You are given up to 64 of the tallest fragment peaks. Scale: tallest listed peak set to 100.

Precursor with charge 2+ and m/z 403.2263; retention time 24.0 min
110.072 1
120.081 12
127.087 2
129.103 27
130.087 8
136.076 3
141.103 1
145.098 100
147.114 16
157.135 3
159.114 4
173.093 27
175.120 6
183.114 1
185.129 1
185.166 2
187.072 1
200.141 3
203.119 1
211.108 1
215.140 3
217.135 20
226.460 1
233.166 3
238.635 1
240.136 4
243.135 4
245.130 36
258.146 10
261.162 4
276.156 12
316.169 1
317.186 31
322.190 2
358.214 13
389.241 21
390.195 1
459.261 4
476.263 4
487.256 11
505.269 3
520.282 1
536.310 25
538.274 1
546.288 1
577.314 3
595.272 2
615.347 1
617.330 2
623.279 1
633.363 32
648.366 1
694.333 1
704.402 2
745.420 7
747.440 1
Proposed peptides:
  TAPFLEK - 99%
Chemical formula: C38H60N8O11
Monoisotopic mass: 804.4382 Da
Matched intensity: 85%
Cleavages seen: 6 of 6
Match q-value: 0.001
Measured neutral mass: 804.438 Da
Residues whose order the peaks leave open: none
Fragment matches: y1 = 147.114, y2 = 276.156, y3 = 389.241, y4 = 536.310, y5 = 633.363, y5^2 = 317.186, y6 = 704.402, b2 = 173.093, y1-H2O = 129.103, y1-NH3 = 130.087, y2-H2O = 258.146, y5-H2O = 615.347, a2 = 145.098, internal LE-CO = 215.140, internal PF-CO = 217.135, internal FL-CO = 233.166, internal LE = 243.135, internal PF = 245.130, internal FL = 261.162, internal APF = 316.169, internal PFL = 358.214, internal PFLE = 487.256, Imm-F = 120.081

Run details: Cleavage enzyme: trypsin. Spectra were acquired by HCD fragmentation.